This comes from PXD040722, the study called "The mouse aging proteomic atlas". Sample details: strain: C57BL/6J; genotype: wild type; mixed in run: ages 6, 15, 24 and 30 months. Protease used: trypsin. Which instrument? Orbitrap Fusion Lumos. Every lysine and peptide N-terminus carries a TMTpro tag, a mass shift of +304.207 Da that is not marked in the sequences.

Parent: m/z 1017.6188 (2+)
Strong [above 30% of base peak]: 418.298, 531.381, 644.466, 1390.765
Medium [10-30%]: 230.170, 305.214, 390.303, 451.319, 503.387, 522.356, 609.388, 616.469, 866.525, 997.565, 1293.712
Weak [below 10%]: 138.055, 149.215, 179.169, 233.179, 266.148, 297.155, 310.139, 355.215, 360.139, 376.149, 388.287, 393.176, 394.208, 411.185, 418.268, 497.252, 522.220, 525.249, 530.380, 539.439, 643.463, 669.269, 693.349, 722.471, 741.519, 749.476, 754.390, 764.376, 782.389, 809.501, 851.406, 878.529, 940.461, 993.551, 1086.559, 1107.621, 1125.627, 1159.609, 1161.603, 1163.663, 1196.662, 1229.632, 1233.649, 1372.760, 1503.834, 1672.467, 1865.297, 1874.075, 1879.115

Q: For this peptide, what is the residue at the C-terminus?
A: Lysine, written K.

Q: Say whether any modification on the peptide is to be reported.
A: No.

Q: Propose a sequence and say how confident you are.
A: LLLPPAQMGSLSAK (0.99)

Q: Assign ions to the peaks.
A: y1 451.319; y2 522.356; y3 609.388; y4 722.471; y5 809.501; y6 866.525; y7 997.565; y8 1125.627; y9 1196.662; y10 1293.712; y11 1390.765; b1 418.298; b2 531.381; b3 644.466; b4 741.519; y8-H2O 1107.621; y11-H2O 1372.760; a1 390.303; a2 503.387; a3 616.469; int. PPA 266.148; int. PAQ 297.155; int. PPAQ 394.208; int. PPAQM 525.249; cleaved tag 305.214

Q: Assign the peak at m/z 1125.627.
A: It is y8 at m/z 1125.627: the last 8 residues (QMGSLSAK), charge 1+.